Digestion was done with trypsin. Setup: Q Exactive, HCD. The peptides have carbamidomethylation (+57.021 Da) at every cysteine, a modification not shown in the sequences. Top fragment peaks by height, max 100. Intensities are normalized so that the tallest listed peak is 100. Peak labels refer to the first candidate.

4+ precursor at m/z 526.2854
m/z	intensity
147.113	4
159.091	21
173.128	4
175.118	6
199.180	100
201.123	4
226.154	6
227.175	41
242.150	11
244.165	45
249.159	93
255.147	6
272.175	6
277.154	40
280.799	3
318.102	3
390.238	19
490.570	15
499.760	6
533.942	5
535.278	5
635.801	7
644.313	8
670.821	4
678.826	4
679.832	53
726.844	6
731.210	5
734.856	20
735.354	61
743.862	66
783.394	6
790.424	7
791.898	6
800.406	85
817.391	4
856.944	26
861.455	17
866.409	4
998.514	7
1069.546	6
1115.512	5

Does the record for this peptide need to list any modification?
Yes. On the peptide: dioxidation on W8.

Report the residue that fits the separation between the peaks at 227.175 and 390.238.
The gap is 163.063, which matches tyrosine (Y), residue mass 163.063.

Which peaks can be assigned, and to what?
y1	147.113
y2	244.165
y6	790.424
y7	861.455
y8	998.514
y8^2+	499.760
y9	1069.546
y9^2+	535.278
y10^2+	644.313
y11^2+	679.832
y12^2+	743.862
y13^2+	800.406
y13^3+	533.942
y14^2+	856.944
b2	227.175
b3	390.238
y2-H2O	226.154
y10-NH3^2+	635.801
y11-H2O^2+	670.821
y12-H2O^2+	734.856
y12-NH3^2+	735.354
a2	199.180
internal IQ	242.150
internal LY-CO	249.159
internal LY	277.154
Imm-W	159.091

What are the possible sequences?
ILYLIQAW[+31.9898]AHAFRNEPK
Reliability: strong, 90%

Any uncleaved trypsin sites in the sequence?
Missed after R13; count 1.

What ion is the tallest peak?
The peak at m/z 199.180 is the ion a2, which here means the first 2 residues (IL), charge 1+, minus CO.